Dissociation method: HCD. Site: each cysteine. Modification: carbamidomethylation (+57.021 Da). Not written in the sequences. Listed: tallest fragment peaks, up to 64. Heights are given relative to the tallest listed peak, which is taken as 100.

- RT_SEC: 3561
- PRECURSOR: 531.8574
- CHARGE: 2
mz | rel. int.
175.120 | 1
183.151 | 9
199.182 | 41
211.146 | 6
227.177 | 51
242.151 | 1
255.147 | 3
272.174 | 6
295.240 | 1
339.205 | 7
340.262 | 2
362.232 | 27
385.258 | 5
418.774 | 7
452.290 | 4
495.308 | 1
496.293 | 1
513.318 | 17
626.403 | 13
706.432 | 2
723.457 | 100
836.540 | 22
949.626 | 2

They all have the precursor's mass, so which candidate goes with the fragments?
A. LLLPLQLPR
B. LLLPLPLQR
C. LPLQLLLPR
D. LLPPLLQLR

A

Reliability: 0.99
Peak assignments: 175.120 [y1]; 272.174 [y2]; 385.258 [y3]; 513.318 [y4]; 626.403 [y5]; 723.457 [y6]; 362.232 [y6^2+]; 836.540 [y7]; 418.774 [y7^2+]; 949.626 [y8]; 227.177 [b2]; 340.262 [b3]; 255.147 [y2-NH3]; 495.308 [y4-H2O]; 496.293 [y4-NH3]; 706.432 [y6-NH3]; 199.182 [a2]; 183.151 [internal LP-CO]; 211.146 [internal LP]; 242.151 [internal LQ]; 339.205 [internal PLQ]; 452.290 [internal LPLQ]